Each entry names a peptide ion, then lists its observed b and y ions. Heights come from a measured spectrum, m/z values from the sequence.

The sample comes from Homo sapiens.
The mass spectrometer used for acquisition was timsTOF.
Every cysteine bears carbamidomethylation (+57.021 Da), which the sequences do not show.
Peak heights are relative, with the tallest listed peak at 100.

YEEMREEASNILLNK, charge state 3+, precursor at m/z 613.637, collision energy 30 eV
293.113 44 b2
374.240 36 y3
422.156 47 b3
484.195 74 b7^2
487.324 40 y4
519.714 91 b8^2
553.196 18 b4
600.408 44 y5
620.251 79 b10^2
643.857 52 y11^2
709.377 29 y12^2
714.451 49 y6
733.335 56 b12^2
773.898 70 y13^2
801.483 41 y7
838.340 30 b6
838.420 100 y14^2
846.898 71 b14^2
967.383 22 b7
1038.420 36 b8
1125.452 21 b9
1239.495 25 b10
1352.579 29 b11

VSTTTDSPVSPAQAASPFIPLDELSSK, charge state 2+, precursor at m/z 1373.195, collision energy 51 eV
321.177 100 y3
605.278 35 b6
678.330 23 y6
888.467 57 y8
975.463 76 b10
1072.516 50 b11
1148.620 47 y10

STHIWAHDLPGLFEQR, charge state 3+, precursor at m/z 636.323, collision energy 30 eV
326.146 18 b3
417.206 35 b7^2
423.727 57 y7^2
439.230 36 b4
474.720 83 b8^2
480.269 56 y8^2
531.262 31 b9^2
579.289 13 y4
579.788 49 b10^2
625.309 10 b5
641.831 58 y11^2
664.841 32 b12^2
692.373 32 y5
696.346 27 b6
734.870 54 y12^2
749.394 59 y6
791.412 30 y13^2
833.405 27 b7
846.447 100 y7
859.942 49 y14^2
948.432 17 b8
959.531 42 y8
1061.516 30 b9
1074.558 14 y9
1215.591 22 b11

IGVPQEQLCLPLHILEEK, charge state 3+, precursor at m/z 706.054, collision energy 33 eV
276.155 37 y2
367.234 35 b4
405.198 19 y3
489.785 54 y8^2
495.293 43 b5
518.282 40 y4
624.335 23 b6
626.342 85 y10^2
682.884 30 y11^2
746.913 39 y12^2
752.394 58 b7
768.425 44 y6
799.940 38 b14^2
811.435 51 y13^2
875.464 35 y14^2
923.990 100 y15^2
973.524 21 y16^2
978.562 52 y8
1002.035 33 y17^2
1251.677 34 y10
1364.761 21 y11

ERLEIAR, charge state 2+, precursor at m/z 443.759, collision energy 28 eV
246.156 20 y2
286.151 37 b2
359.240 74 y3
399.235 26 b3
488.283 77 y4
528.278 93 b4
601.367 100 y5
641.362 74 b5
712.399 29 b6

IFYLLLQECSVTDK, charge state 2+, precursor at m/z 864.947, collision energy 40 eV
261.160 51 b2
363.187 39 y3
424.223 45 b3
462.256 74 y4
537.307 61 b4
549.288 55 y5
650.391 67 b5
709.319 36 y6
763.475 42 b6
838.361 58 y7
966.420 72 y8
1020.576 40 b8
1079.504 56 y9
1180.607 100 b9
1192.588 51 y10
1267.639 30 b10
1468.735 34 y12

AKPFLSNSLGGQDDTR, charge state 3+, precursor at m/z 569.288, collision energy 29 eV
276.167 32 y2
317.643 18 y5^2
346.154 54 y6^2
374.665 52 y7^2
379.713 33 b7^2
391.194 17 y3
431.207 44 y8^2
444.261 22 b4
506.221 14 y4
508.282 76 b10^2
557.345 16 b5
634.279 24 y5
644.377 22 b6
691.301 17 y6
705.336 29 y13^2
715.849 18 b14^2
748.322 100 y7
753.863 38 y14^2
758.420 20 b7
845.452 41 b8
861.406 12 y8
948.438 38 y9
958.536 19 b9
1062.481 24 y10
1262.597 17 y12

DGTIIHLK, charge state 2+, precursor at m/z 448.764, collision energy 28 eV
260.197 5 y2
274.103 15 b3
387.187 8 b4
397.256 40 y3
500.271 9 b5
510.340 100 y4
623.424 55 y5
637.330 15 b6
724.472 26 y6
750.414 8 b7
781.493 5 y7

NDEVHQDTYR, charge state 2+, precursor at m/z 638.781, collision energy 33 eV
359.120 69 b3
439.230 100 y3
458.188 97 b4
554.257 61 y4
595.247 47 b5
682.315 84 y5
819.374 35 y6
918.443 56 y7
939.380 77 b8
1047.485 31 y8
1102.444 48 b9
1162.512 28 y9

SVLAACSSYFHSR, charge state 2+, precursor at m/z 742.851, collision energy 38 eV
262.151 60 y2
300.192 91 b3
371.229 56 b4
399.210 49 y3
442.266 33 b5
546.278 35 y4
602.297 23 b6
709.342 33 y5
796.374 54 y6
883.406 62 y7
1043.436 32 y8
1086.492 35 b10
1114.474 100 y9
1185.511 37 y10
1298.595 39 y11